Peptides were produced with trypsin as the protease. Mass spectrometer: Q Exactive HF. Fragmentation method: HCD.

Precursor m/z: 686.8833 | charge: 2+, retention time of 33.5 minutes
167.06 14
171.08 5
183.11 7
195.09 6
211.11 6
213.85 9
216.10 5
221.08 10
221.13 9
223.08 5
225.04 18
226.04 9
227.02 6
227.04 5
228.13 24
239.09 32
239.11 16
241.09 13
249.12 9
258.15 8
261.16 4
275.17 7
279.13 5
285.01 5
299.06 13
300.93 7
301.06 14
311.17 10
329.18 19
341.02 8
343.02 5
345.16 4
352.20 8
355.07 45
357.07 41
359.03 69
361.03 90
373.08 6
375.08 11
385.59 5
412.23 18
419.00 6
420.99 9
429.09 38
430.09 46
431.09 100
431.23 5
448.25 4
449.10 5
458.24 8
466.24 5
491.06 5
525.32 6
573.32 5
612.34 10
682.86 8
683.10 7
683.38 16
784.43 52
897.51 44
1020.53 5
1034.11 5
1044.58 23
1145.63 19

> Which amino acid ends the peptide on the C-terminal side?
K, that is, lysine.

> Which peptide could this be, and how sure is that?
LNTFLTASLHQK, 99%

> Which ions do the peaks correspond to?
* 784.43 = y7+
* 897.51 = y8+
* 228.13 = b2+
* 1044.58 = y9+
* 329.18 = b3+
* 1145.63 = y10+
* 412.23 = y3+
* 683.38 = y6+
* 311.17 = b3-H2O+
* 612.34 = y5+
* 458.24 = b4-H2O+
* 258.15 = y2-NH3+
* 275.17 = y2+
* 211.11 = b2-NH3+
* 525.32 = y4+
* 573.32 = y10++
* 466.24 = int SLHQ

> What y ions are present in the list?
y2, y3, y4, y5, y6, y7, y8, y9 and y10.